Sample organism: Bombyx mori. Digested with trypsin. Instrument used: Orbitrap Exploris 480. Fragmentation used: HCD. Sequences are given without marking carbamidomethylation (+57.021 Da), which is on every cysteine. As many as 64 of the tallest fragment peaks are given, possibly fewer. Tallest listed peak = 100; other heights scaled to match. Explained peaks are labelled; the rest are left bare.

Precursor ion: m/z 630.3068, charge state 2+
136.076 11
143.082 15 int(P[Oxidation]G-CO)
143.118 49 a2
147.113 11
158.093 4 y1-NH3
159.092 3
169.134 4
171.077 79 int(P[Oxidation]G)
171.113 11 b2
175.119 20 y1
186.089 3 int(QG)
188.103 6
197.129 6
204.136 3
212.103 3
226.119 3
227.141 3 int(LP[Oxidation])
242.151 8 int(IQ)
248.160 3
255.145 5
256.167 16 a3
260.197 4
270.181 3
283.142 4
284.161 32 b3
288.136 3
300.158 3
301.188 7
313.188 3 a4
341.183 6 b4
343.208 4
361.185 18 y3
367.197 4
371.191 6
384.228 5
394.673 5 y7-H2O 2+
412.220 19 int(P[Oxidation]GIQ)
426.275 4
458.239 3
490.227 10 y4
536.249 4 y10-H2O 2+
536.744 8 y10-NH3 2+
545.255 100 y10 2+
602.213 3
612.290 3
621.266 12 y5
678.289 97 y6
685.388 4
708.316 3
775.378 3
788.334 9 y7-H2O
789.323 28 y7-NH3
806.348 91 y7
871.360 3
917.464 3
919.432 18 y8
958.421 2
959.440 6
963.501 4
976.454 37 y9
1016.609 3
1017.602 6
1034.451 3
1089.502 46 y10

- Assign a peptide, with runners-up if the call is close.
  GLP[Oxidation]GIQGMEGER (strong)

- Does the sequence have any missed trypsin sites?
  None present.